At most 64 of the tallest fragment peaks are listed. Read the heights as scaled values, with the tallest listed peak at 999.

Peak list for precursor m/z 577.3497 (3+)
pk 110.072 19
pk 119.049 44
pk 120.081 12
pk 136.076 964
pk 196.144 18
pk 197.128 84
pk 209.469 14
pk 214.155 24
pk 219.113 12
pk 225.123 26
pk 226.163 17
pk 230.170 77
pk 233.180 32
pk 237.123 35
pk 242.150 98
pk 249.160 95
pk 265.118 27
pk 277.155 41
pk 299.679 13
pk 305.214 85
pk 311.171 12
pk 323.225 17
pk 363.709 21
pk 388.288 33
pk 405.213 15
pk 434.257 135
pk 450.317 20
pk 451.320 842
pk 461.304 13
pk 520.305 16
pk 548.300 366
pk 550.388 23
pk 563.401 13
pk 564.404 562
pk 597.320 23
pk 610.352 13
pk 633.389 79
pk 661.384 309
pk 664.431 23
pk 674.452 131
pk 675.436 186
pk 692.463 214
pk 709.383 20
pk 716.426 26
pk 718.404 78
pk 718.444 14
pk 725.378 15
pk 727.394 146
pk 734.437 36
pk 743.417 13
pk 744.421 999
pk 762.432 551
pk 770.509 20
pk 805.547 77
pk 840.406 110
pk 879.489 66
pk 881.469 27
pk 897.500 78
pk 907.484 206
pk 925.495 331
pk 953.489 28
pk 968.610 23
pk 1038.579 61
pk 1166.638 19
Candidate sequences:
* (tmtpro)-ENLTYLQLK(tmtpro)	near certain
Modified residues: a TMTpro tag on the N-terminus and a TMTpro tag on K9
Monoisotopic mass: 1729.0271 Da
Bond coverage: 8 of 8
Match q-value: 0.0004
Observed mass: 1729.027 Da
Stretches of unproven order: none
Fragment matches: {"b4-H2O": 744.421, "immonium Y": 136.076, "y1": 451.320, "y2": 564.404, "b4": 762.432, "b2": 548.300, "b5": 925.495, "b3": 661.384, "y3": 692.463, "b5-H2O": 907.484, "y3-NH3": 675.436, "b1": 434.257, "y3-H2O": 674.452, "internal-LQ": 242.150, "internal-YL-CO": 249.160, "cleaved tag": 305.214, "a3": 633.389, "a5": 897.500, "y4": 805.547, "b6": 1038.579, "internal-YL": 277.155, "a4": 734.437, "internal-TY-CO": 237.123, "internal-TY": 265.118, "internal-LQ-CO": 214.155, "y5": 968.610, "b7": 1166.638, "y1++": 226.163, "a2": 520.305, "internal-YLQ": 405.213}

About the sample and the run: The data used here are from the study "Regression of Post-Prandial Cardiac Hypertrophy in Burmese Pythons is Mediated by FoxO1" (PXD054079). Species sampled: Python bivittatus. The sample: material: heart ventricle tissue; mixed: pooled feeding timepoints (TMT multiplex). Enzyme used for proteolysis: trypsin. Mass spectrometer: Q Exactive HF-X. Peaks come from MaxQuant's processed lists, in which most multiply charged fragments are given as 1+.